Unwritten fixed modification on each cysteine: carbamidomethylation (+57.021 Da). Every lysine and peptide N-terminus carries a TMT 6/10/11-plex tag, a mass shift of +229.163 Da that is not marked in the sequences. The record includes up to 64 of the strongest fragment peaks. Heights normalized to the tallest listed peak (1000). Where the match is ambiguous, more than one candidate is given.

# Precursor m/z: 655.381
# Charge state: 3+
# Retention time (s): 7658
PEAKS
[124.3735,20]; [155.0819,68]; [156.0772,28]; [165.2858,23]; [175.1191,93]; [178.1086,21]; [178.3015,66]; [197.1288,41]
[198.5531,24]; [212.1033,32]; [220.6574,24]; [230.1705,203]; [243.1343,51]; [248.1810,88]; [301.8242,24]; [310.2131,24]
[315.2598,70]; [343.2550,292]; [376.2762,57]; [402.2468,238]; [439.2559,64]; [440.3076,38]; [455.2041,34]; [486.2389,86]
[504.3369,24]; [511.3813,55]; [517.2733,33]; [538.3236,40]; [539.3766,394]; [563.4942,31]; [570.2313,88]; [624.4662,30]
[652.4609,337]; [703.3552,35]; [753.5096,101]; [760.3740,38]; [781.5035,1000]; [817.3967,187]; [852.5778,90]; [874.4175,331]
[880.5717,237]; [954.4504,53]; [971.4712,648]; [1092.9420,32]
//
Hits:
#1 LPVLEVLPGGGWDNLR (prob. 0.99)
Modified residues: only the fixed ones | Elemental formula: C88[13C]4H147N22[15N]O24 | Explained intensity: 92% | Measured neutral mass: 1963.121 Da
Identified fragments:
175.1191 y1
402.2468 y3
517.2733 y4
703.3552 y5
760.3740 y6
817.3967 y7
874.4175 y8
971.4712 y9
486.2389 y9²⁺
343.2550 b1
440.3076 b2
539.3766 b3
652.4609 b4
781.5035 b5
880.5717 b6
954.4504 y9-NH3
315.2598 a1
511.3813 a3
624.4662 a4
753.5096 a5
852.5778 a6
155.0819 internal PG
197.1288 internal PV
212.1033 internal PGG
243.1343 internal LE
310.2131 internal PVL
439.2559 internal PVLE
455.2041 internal PGGGW
538.3236 internal PVLEV
570.2313 internal PGGGWD
230.1705 whole tag

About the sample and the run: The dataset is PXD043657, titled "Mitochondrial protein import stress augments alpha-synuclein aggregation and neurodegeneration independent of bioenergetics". Organism(s): Mus musculus. Sample conditions: material: spinal cord, Triton X-100 insoluble fraction; extract: 0.5% Triton X-100 insoluble fraction. Digestion was done with trypsin. The mass spectrometer used for acquisition was Orbitrap Fusion Lumos.